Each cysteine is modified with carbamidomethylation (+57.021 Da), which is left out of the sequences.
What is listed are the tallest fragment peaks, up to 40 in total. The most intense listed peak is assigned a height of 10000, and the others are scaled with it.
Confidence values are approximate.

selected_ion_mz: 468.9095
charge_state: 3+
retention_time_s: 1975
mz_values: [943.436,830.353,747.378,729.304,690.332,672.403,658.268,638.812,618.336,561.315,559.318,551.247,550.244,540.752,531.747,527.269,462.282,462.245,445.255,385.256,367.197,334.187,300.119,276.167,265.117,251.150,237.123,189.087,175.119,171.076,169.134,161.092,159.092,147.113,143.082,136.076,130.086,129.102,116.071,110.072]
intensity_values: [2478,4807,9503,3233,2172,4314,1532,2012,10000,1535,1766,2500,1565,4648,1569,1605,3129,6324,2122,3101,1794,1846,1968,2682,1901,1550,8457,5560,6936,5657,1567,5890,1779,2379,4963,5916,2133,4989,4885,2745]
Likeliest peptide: KPVHLTACMGYK [99%]
Modified residues: only the fixed ones
Precursor mass error: +0.9 ppm
Explained intensity: 33%
Bonds covered: 8 of 11
Protein match: 60s ribosomal protein l3 (A0A0F7SSD0)
Protein positions: 39-50
Species: Phaffia rhodozyma
Neutral mass: 1403.707 Da
Order taken from the database: P2-V3, C8-M9, G10-Y11
Assigned peaks:
- Imm-Y, 136.076
- y1-H2O, 129.102
- y7, 830.353
- y9^2, 540.752
- y6, 729.304
- b4, 462.282
- Imm-H, 110.072
- y8, 943.436
- y1, 147.113
- y1-NH3, 130.086
- b4-NH3, 445.255
- y11^2, 638.812
- internal PVH, 334.187
- y3, 367.197
- y9-H2O^2, 531.747
- y5, 658.268
Likely co-fragmented peptide: STEGVWTR, charge 2, m/z 468.23; its peaks: y1 175.119, b2 189.087, y2 276.167, y3 462.245, y4 561.315, y5 618.336, y6 747.378

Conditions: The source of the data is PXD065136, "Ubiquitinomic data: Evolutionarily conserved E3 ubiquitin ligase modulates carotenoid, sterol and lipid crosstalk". The sample under study is from Phaffia rhodozyma. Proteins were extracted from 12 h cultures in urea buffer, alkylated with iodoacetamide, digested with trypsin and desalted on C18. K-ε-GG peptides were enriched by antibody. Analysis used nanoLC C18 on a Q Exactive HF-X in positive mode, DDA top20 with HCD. Cleavage enzyme: trypsin. The measurements used Q Exactive HF-X as the mass spectrometer and HCD for fragmentation.